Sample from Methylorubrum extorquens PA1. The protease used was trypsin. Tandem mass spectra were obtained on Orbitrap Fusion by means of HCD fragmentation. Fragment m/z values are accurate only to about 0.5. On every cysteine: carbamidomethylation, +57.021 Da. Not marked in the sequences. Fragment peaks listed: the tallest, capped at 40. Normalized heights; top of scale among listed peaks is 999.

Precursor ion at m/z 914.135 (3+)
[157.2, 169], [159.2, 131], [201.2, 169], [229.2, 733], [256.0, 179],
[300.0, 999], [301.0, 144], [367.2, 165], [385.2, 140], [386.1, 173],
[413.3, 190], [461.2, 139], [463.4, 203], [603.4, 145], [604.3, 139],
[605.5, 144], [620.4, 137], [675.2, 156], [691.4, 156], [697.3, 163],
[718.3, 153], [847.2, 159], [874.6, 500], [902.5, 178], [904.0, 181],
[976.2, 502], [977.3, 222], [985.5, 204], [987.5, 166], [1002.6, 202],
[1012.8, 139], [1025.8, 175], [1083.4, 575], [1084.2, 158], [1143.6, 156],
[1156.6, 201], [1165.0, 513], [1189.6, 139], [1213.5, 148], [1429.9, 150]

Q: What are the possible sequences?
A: LDALYDVGLDHVQLSVQGVDAANAEK 99%

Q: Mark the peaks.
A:
- 461.2: y4+
- 603.4: y6+ +AA
- 718.3: y7+ +D
- 874.6: y9+ +GV
- 1002.6: y10+ +Q
- 1429.9: y14+
- 976.2: y19++
- 1025.8: y20++ +V
- 1083.4: y21++ +D
- 1165.0: y22++ +Y
- 229.2: b2+ +LD
- 300.0: b3+ +A
- 413.3: b4+ +L
- 691.4: b6+ +YD
- 847.2: b8+ +VG
- 985.5: y10-NH3+
- 201.2: a2+
- 385.2: a4+